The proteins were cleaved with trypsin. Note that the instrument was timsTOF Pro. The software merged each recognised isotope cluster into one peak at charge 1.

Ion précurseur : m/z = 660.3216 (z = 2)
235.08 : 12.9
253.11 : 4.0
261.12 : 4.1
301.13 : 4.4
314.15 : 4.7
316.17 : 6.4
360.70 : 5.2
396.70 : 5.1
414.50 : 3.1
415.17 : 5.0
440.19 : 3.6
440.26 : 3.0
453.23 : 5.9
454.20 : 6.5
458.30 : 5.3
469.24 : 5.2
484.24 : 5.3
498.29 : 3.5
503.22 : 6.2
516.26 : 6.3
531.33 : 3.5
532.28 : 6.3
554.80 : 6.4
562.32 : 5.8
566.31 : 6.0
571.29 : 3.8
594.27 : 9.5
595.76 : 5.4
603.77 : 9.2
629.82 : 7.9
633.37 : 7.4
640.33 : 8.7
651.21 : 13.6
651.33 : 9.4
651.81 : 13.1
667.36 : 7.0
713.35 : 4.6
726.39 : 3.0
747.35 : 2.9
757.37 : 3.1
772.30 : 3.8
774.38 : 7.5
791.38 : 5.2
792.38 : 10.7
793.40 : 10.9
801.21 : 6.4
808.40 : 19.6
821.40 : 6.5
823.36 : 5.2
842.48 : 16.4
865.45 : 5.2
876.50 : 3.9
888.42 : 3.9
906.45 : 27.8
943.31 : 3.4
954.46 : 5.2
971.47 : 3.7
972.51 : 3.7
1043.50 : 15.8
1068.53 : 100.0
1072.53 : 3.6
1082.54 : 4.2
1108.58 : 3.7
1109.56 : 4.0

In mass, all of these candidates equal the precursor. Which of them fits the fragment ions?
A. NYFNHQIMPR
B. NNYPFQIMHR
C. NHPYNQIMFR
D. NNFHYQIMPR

Final answer: C, NHPYNQIMFR.

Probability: 0.98
Marked peaks: 235.08 [b2-17]; 453.23 [y3]; 566.31 [y4]; 651.81 [prec-17^2]; 747.35 [internal-PYNQIM]; 791.38 [y6-17]; 808.40 [y6]; 954.46 [y7-17]; 971.47 [y7]; 1068.53 [y8]